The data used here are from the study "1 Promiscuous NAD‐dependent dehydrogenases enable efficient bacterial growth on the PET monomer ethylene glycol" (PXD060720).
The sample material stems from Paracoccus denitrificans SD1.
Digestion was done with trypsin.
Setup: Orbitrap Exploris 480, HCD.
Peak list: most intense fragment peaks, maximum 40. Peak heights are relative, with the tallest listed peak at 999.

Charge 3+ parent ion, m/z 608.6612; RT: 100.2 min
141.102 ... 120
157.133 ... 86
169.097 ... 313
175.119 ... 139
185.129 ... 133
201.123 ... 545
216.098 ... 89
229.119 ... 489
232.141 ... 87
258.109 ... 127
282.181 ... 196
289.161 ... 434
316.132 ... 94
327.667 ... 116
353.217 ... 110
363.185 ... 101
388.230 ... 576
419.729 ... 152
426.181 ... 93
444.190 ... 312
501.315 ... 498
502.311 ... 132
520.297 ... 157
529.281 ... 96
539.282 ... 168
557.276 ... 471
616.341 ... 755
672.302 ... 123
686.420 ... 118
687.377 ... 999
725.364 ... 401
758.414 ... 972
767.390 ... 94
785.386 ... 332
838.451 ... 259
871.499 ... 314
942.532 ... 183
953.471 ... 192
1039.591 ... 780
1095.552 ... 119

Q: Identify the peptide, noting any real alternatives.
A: VEPMSQLPALAADIVGGR, secure, 99%

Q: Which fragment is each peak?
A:
y1	175.119
y2	232.141
y3	289.161
y4	388.230
y5	501.315
y6	616.341
y7	687.377
y8	758.414
y9	871.499
y10	942.532
y11	1039.591
y11++	520.297
b2	229.119
b6	672.302
b7	785.386
b9	953.471
a2	201.123
int. PA-CO	141.102
int. AL-CO	157.133
int. PA	169.097
int. AL	185.129
int. SQ	216.098
int. AAD	258.109
int. LPA	282.181
int. PMS	316.132
int. PALA	353.217
int. PMSQ	444.190
int. PALAAD	539.282
int. PMSQL	557.276

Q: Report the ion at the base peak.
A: The peak at m/z 687.377 is the ion y7, which here means the last 7 residues (ADIVGGR), charge 1+.